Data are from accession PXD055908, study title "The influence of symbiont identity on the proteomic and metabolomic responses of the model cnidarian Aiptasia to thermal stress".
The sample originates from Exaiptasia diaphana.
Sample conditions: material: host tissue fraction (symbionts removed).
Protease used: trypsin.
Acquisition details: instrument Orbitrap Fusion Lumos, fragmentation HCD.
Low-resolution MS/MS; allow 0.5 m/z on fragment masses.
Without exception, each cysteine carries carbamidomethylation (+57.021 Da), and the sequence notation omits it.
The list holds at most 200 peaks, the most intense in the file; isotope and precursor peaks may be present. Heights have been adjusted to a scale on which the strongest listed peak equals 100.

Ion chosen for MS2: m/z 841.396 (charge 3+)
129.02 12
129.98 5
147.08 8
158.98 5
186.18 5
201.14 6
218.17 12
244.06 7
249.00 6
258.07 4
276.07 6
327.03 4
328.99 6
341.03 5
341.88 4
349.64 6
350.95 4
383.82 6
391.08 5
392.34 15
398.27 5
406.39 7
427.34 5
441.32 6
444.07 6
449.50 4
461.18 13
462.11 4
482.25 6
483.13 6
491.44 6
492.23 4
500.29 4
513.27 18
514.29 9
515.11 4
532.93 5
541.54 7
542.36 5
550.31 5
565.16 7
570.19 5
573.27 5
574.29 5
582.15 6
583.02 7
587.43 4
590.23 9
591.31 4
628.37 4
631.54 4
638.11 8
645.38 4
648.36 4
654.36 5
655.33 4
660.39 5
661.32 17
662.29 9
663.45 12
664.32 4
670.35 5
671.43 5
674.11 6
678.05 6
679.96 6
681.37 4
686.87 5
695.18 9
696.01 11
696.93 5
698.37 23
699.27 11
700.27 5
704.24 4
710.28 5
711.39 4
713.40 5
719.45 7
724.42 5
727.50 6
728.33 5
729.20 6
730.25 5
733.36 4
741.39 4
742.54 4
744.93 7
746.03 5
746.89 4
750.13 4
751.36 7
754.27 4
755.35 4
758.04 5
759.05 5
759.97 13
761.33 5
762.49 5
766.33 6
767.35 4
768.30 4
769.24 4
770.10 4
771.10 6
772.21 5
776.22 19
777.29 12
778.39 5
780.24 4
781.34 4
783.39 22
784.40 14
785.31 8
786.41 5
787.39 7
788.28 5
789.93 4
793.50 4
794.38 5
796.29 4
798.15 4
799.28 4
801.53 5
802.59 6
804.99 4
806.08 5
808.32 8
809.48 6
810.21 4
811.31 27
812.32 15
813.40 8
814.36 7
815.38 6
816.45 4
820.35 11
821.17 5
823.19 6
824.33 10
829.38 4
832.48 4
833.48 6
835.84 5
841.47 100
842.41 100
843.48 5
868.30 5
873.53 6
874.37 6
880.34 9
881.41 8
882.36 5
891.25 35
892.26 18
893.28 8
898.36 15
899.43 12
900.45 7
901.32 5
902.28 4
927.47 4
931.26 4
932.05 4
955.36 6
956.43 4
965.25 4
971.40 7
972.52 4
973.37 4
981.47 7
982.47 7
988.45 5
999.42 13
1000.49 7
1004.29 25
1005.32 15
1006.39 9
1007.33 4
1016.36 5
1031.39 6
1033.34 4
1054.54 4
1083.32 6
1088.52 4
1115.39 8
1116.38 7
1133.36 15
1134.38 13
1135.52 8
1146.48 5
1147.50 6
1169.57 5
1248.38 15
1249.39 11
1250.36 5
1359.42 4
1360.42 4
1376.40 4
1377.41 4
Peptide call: RKLDGQISTM[Oxidation]QDELDDAENEAK - 0.99
Elemental formula: C101H168N30O43S; Calculated mass: 2521.1602 Da; Bonds covered: 19 of 21; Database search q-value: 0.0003; Observed mass: 2521.166 Da; Order not shown by the fragments: R1-L3
Fragment annotation: 129.02 [a1 or y1-H2O], 147.08 [y1], 218.17 [y2], 398.27 [b3], 461.18 [y4], 462.11 [y4 13C], 513.27 [b4], 570.19 [b5], 590.23 [y5], 591.31 [y5 13C], 661.32 [y6], 662.29 [y6 13C], 695.18 [b12²⁺], 698.37 [b6], 699.27 [b6 13C], 759.97 [b13²⁺], 776.22 [y7], 783.39 [a7 or y21-H2O³⁺], 794.38 [b7-NH3], 811.31 [b7], 812.32 [b7 13C], 880.34 [b8-H2O], 891.25 [y8], 892.26 [y8 13C], 898.36 [b8], 981.47 [b9-H2O], 999.42 [b9], 1000.49 [b9 13C], 1004.29 [y9], 1031.39 [b18²⁺], 1088.52 [b19²⁺], 1115.39 [y10-H2O], 1133.36 [y10], 1134.38 [y10 13C], 1146.48 [b10], 1248.38 [y11], 1249.39 [y11 13C], 1376.40 [y12], 1377.41 [y12 13C]